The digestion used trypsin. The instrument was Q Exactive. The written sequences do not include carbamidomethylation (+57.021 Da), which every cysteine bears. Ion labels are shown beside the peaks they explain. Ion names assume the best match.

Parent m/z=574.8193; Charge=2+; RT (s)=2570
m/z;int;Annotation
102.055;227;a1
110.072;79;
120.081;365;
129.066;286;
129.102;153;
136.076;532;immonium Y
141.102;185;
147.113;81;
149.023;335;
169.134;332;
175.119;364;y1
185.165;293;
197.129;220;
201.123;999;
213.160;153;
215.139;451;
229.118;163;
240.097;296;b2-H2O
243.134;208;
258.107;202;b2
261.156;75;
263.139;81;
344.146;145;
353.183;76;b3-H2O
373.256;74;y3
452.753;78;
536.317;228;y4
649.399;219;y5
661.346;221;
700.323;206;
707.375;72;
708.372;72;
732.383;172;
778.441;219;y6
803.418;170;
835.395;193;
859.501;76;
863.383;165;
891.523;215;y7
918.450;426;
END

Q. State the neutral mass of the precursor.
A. 1147.624 Da, the result of (m/z minus 1.00728) times 2.

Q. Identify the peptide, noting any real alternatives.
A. EQLELYVVR
Confidence in the match: 0.99

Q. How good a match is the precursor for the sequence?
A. m/z (calc) = 574.8191; error = +0.3 ppm.

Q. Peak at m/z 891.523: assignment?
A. m/z 891.523 represents y7, namely the last 7 residues (LELYVVR), charge 1+.

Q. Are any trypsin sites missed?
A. The peptide contains none.